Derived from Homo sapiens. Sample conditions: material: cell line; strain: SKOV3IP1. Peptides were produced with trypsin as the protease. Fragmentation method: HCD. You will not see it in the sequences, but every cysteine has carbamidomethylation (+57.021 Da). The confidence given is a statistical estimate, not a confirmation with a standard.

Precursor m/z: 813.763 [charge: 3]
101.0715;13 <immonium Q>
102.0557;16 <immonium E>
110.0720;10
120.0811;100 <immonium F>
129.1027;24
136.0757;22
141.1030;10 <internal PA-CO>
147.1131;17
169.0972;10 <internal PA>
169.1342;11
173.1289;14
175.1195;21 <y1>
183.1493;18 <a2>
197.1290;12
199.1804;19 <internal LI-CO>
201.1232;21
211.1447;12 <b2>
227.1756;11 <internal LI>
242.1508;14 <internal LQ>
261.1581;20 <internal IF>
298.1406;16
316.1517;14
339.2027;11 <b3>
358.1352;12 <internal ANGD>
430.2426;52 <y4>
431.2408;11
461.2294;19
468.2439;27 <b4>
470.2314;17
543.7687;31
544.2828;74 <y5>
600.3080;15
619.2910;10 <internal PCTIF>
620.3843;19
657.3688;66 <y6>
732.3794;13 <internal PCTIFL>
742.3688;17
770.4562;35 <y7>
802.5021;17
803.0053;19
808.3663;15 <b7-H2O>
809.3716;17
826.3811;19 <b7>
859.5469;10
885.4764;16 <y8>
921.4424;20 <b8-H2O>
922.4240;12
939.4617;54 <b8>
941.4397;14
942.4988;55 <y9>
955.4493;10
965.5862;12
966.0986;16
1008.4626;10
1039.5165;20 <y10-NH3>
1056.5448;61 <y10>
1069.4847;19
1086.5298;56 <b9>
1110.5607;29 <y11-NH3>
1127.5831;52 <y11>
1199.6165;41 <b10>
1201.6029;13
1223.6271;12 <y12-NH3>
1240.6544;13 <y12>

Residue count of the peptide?
Length: 22 residues.

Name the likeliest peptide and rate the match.
PLQEPCTIFLIANGDLINPASR
Conf.: high
Runners-up: none in contention

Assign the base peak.
Peak at m/z 120.0811, assigned immonium F: the immonium ion of phenylalanine.